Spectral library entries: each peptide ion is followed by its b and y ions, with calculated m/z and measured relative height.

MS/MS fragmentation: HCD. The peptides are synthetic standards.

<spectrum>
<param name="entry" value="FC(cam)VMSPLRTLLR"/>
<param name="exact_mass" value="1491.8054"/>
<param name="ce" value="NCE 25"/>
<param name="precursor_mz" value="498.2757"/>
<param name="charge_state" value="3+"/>
<productMz>175.119 308.106 407.175 434.790 478.306 502.335 538.215 543.826 593.360 673.376</productMz>
<relInt>1 18 3 2 7 1 1 38 100 31</relInt>
<annotation>"y1+" "b2+" "b3+" "y7++" "y8++" "y4+" "b4+" "y9++" "y10++" "y11++"</annotation>
</spectrum>

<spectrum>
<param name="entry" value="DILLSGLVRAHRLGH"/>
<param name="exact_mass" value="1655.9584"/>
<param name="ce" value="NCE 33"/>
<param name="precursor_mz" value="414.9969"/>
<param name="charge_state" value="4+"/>
<productMz>156.077 213.098 229.118 326.182 342.202 353.549 372.556 401.567 439.262 473.278 482.283 529.820 558.331 601.847 619.342 658.389 690.379</productMz>
<relInt>11 1 10 1 1 1 2 4 2 3 1 3 20 100 1 26 2</relInt>
<annotation>"y1+" "y2+" "b2+" "y3+" "b3+" "y9+++" "y10+++" "y11+++" "y12+++" "y8++" "y4+" "y9++" "y10++" "y11++" "y5+" "y12++" "y6+"</annotation>
</spectrum>

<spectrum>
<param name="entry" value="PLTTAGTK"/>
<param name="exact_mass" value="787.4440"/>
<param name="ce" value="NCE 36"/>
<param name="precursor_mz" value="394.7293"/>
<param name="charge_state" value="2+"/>
<productMz>147.113 211.144 248.160 305.182 376.219 477.267 578.314</productMz>
<relInt>85 28 29 92 100 49 65</relInt>
<annotation>"y1+" "b2+" "y2+" "y3+" "y4+" "y5+" "y6+"</annotation>
</spectrum>

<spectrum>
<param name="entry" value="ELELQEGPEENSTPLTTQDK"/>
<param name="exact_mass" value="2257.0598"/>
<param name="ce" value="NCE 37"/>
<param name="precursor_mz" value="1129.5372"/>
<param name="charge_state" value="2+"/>
<productMz>147.113 243.134 262.140 372.177 390.198 485.261 491.246 592.294 705.378 802.430 903.478 990.510 1104.553 1233.596 1362.638 1459.691 1516.713 1645.755</productMz>
<relInt>5 44 15 39 12 4 29 32 6 100 11 8 8 6 1 6 10 3</relInt>
<annotation>"y1+" "b2+" "y2+" "b3+" "y3+" "b4+" "y4+" "y5+" "y6+" "y7+" "y8+" "y9+" "y10+" "y11+" "y12+" "y13+" "y14+" "y15+"</annotation>
</spectrum>

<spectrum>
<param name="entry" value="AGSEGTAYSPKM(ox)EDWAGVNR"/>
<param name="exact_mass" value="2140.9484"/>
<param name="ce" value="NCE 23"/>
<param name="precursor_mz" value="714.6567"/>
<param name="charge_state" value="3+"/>
<productMz>129.066 175.119 216.098 289.162 345.140 402.162 445.252 503.210 516.289 574.247 611.288 659.814 663.288 702.368 703.330 720.801 737.310 784.862 817.395 820.380 870.904 899.415 963.936 1007.452 1035.963</productMz>
<relInt>10 7 15 5 15 4 27 4 24 5 4 45 6 23 90 13 7 66 9 64 36 100 29 19 10</relInt>
<annotation>"b2+" "y1+" "b3+" "y2+" "b4+" "b5+" "y4+" "b6+" "y5+" "b7+" "y10++" "y11++" "b13++" "y6+" "y12++" "b14++" "b8+" "y13++" "y7+" "y14++" "y15++" "y16++" "y17++" "y18++" "y19++"</annotation>
</spectrum>

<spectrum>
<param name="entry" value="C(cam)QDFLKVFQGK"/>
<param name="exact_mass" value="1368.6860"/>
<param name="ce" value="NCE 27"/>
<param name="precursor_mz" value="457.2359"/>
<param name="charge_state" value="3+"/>
<productMz>147.113 204.134 240.134 289.096 289.668 332.193 353.716 404.123 410.258 446.223 479.261 483.792 541.306 551.192 578.330 583.787 605.335 664.276 706.425 819.509</productMz>
<relInt>10 22 2 26 10 14 37 26 21 10 77 48 100 33 89 2 31 17 40 7</relInt>
<annotation>"y1+" "y2+" "y4++" "b2+" "y5++" "y3+" "y6++" "b3+" "y7++" "b7++" "y4+" "y8++" "y9++" "b4+" "y5+" "b9++" "y10++" "b5+" "y6+" "y7+"</annotation>
</spectrum>

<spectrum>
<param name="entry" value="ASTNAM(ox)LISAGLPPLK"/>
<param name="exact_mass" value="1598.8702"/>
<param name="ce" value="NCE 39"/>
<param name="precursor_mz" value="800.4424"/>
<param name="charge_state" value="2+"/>
<productMz>147.113 159.076 260.124 260.197 357.250 374.167 445.204 454.302 567.386 592.240 624.408 695.445 705.324 782.477 818.408 895.561 1008.645 1155.681 1226.718</productMz>
<relInt>5 2 1 3 20 3 4 100 1 1 2 2 1 6 1 3 2 1 1</relInt>
<annotation>"y1+" "b2+" "b3+" "y2+" "y3+" "b4+" "b5+" "y4+" "y5+" "b6+" "y6+" "y7+" "b7+" "y8+" "b8+" "y9+" "y10+" "y11+" "y12+"</annotation>
</spectrum>

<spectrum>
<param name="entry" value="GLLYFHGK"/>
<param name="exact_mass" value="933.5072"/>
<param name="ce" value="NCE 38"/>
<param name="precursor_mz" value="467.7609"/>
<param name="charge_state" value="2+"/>
<productMz>147.113 171.113 204.134 341.193 488.262 651.325 764.409</productMz>
<relInt>29 44 31 100 56 57 33</relInt>
<annotation>"y1+" "b2+" "y2+" "y3+" "y4+" "y5+" "y6+"</annotation>
</spectrum>

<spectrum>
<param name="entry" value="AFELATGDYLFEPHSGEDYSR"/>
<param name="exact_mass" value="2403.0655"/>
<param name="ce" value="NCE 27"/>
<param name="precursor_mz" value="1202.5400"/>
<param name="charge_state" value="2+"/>
<productMz>175.119 219.113 262.151 348.155 425.214 461.239 532.277 540.241 633.324 726.305 800.357 805.373 813.337 886.382 936.905 950.396 968.436 972.424 1028.966 1047.449 1081.520 1093.487 1176.492 1228.589 1323.560 1357.631 1436.644 1591.743 1599.707 1771.756 1872.803 1943.841</productMz>
<relInt>16 13 4 19 12 14 10 5 5 13 4 10 16 6 13 9 12 10 9 100 10 6 31 5 28 9 9 5 11 7 12 6</relInt>
<annotation>"y1+" "b2+" "y2+" "b3+" "y3+" "b4+" "b5+" "y4+" "b6+" "y6+" "y13++" "b8+" "y7+" "y15++" "y16++" "y8+" "b9+" "y17++" "y18++" "y9+" "b10+" "y19++" "y10+" "b11+" "y11+" "b12+" "y12+" "b14+" "y13+" "y15+" "y16+" "y17+"</annotation>
</spectrum>

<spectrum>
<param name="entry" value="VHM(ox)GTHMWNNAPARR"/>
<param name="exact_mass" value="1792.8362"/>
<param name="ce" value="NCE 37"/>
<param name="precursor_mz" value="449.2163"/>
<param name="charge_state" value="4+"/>
<productMz>175.119 221.099 237.135 250.159 342.699 399.720 418.209 451.891 492.760 499.310 558.280 677.333 679.298 684.390 705.844</productMz>
<relInt>66 34 39 11 9 35 25 8 98 31 100 10 7 13 23</relInt>
<annotation>"y1+" "b4++" "b2+" "y4++" "y6++" "y7++" "y10+++" "y11+++" "y8++" "y4+" "y9++" "y11++" "b6+" "y6+" "y12++"</annotation>
</spectrum>

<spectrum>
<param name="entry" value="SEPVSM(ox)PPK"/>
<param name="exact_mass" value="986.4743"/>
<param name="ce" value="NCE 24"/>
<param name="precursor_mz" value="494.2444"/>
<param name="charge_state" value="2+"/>
<productMz>147.113 217.082 244.166 314.135 341.218 386.207 413.203 450.728 488.254 500.235 575.286 647.271 674.354 771.407</productMz>
<relInt>1 11 1 1 2 100 1 1 1 1 6 1 2 22</relInt>
<annotation>"y1+" "b2+" "y2+" "b3+" "y3+" "y7++" "b4+" "y8++" "y4+" "b5+" "y5+" "b6+" "y6+" "y7+"</annotation>
</spectrum>

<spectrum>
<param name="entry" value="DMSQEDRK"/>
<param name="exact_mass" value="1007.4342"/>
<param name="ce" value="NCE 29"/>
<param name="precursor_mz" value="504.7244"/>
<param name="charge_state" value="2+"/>
<productMz>147.113 247.075 303.214 334.107 338.175 381.691 418.241 447.211 547.283 675.342 706.235 762.374</productMz>
<relInt>20 31 22 5 5 59 15 33 27 27 2 100</relInt>
<annotation>"y1+" "b2+" "y2+" "b3+" "y5++" "y6++" "y3+" "y7++" "y4+" "y5+" "b6+" "y6+"</annotation>
</spectrum>